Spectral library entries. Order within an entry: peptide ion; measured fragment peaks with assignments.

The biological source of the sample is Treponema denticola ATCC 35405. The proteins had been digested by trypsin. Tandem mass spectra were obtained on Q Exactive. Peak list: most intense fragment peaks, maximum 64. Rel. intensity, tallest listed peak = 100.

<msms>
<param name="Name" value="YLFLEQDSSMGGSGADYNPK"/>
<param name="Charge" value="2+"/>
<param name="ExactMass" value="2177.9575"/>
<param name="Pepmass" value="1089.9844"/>
<moz>120.081 129.102 130.086 136.076 138.055 147.113 204.086 215.138 226.155 233.165 240.098 243.133 244.094 244.165 249.160 258.108 261.160 277.154 278.116 293.112 296.160 313.186 329.109 331.124 341.182 351.207 355.124 358.208 371.192 374.243 379.202 382.233 390.201 400.243 406.197 424.223 427.157 442.157 445.167 486.222 499.313 504.247 509.312 521.272 553.264 576.208 590.219 608.230 636.299 704.258 707.339 722.275 764.358 851.385 853.315 908.410 965.432 1096.472 1183.504 1270.536 1385.567 1496.595 1513.622 1642.665</moz>
<int>41 13 5 43 7 12 3 5 12 33 10 12 8 57 65 5 31 100 3 4 5 4 4 5 14 3 10 21 4 4 12 4 12 5 8 42 5 4 6 4 4 4 4 34 4 5 4 6 12 3 4 7 11 8 4 11 34 13 12 17 12 8 6 8</int>
<annotation>"imm F" "y1-H2O" "y1-NH3" "imm Y" "" "y1" "" "LE-CO internal" "y2-H2O" "LF-CO internal" "EQ-H2O internal" "LE internal" "QD internal" "y2" "a2" "EQ internal" "LF internal" "b2" "YN internal" "" "" "" "" "QDS internal" "y3-NH3" "" "" "y3" "LEQ internal" "LFL internal" "" "" "FLE internal" "" "" "b3" "" "" "" "LEQD internal" "" "y4-NH3" "" "y4" "" "" "" "" "y5" "" "y6" "" "y7" "y8" "" "y9" "y10" "y11" "y12" "y13" "y14" "y15-NH3" "y15" "y16"</annotation>
</msms>
ID confidence: confident